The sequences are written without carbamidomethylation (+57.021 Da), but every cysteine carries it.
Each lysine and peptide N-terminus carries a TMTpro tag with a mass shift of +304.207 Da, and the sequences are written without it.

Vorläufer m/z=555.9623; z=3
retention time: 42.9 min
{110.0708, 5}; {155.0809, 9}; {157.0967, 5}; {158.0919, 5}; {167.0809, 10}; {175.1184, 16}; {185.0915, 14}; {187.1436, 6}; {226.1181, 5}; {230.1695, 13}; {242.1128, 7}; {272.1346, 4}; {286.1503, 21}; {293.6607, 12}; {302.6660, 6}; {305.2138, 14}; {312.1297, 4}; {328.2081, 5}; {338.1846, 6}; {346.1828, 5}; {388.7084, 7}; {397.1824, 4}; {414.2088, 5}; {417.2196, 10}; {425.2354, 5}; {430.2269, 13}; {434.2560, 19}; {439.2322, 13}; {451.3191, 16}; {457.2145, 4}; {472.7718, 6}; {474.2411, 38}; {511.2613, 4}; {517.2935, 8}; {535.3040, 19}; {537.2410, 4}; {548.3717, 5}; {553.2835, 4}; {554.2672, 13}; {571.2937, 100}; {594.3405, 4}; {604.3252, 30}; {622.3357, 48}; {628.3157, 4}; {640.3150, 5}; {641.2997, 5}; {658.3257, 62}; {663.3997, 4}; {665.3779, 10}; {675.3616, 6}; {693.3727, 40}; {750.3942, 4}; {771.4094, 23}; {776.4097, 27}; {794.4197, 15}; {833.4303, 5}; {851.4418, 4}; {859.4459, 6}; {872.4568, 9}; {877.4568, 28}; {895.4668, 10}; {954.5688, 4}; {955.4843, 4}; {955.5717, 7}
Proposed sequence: ETSATTLSPGAGNR, 0.99
Formula: C62[13C]7H117N19[15N]2O26
Mass error: -0.2 ppm
Protein match: Testis-expressed protein 264 homolog (Tex264, E9Q137)
Precursor neutral mass: 1664.865 Da
Order not fixed by the main ion series: G12-N13
Marked peaks: 175.1184: y1 | 346.1828: y3 | 417.2196: y4 | 474.2411: y5 | 571.2937: y6 | 286.1503: y6++ | 658.3257: y7 | 771.4094: y8 | 872.4568: y9 | 434.2560: b1 | 535.3040: b2 | 622.3357: b3 | 693.3727: b4 | 794.4197: b5 | 895.4668: b6 | 158.0919: y1-NH3 | 272.1346: y2-NH3 | 457.2145: y5-NH3 | 554.2672: y6-NH3 | 640.3150: y7-H2O | 641.2997: y7-NH3 | 517.2935: b2-H2O | 604.3252: b3-H2O | 675.3616: b4-H2O | 776.4097: b5-H2O | 877.4568: b6-H2O | 594.3405: a3 | 665.3779: a4 | 155.0809: int(PG) | 157.0967: int(SP-CO) | 167.0809: int(SP-H2O) | 185.0915: int(SP) | 226.1181: int(PGA) | 242.1128: int(SPG) | 397.1824: int(PGAGN) | 305.2138: tag ion

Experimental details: The specimen is from Mus musculus. Recorded for this sample: material: chondrocytes; extract: total protein (unenriched); fraction: 05. Proteins were subjected to digestion with trypsin. Spectra from Orbitrap Fusion Lumos.